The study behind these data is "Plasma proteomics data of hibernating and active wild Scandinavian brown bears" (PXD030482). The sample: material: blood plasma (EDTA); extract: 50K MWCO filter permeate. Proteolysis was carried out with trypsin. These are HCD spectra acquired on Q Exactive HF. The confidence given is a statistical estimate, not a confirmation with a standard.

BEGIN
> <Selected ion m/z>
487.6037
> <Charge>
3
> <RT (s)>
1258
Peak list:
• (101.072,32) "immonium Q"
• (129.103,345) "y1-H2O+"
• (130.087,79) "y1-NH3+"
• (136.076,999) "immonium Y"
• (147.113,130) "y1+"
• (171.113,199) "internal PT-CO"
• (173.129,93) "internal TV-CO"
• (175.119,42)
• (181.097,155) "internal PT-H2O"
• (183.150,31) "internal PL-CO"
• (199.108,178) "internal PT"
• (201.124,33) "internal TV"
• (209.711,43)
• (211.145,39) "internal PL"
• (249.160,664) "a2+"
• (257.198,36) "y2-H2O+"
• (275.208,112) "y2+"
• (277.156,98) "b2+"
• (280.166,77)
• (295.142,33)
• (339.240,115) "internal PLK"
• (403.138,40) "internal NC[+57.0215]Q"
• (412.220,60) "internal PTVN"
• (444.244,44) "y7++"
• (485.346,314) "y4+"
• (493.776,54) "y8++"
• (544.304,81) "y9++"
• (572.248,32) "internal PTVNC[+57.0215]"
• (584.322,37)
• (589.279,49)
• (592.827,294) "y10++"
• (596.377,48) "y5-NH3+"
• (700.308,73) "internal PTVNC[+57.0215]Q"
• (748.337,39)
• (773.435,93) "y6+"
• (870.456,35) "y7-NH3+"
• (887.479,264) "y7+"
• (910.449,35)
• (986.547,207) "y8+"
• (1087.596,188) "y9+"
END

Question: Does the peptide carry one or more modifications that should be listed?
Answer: Yes, namely carbamidomethylation on C7.

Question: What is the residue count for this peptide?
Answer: Residues: 12.

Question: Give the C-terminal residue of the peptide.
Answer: Lysine (K).

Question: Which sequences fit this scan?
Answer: IYPTVNC[+57.0215]QPLKK (0.99)

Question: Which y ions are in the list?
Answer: y1, y2, y4, y6, y7, y8, y9 and y10.

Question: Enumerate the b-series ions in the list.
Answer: b2.

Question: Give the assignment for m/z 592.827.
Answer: The peak at m/z 592.827 belongs to y10++, i.e. the last 10 residues (PTVNCQPLKK), charge 2+.

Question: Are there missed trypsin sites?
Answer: The enzyme failed to cut after K11, giving a count of 1.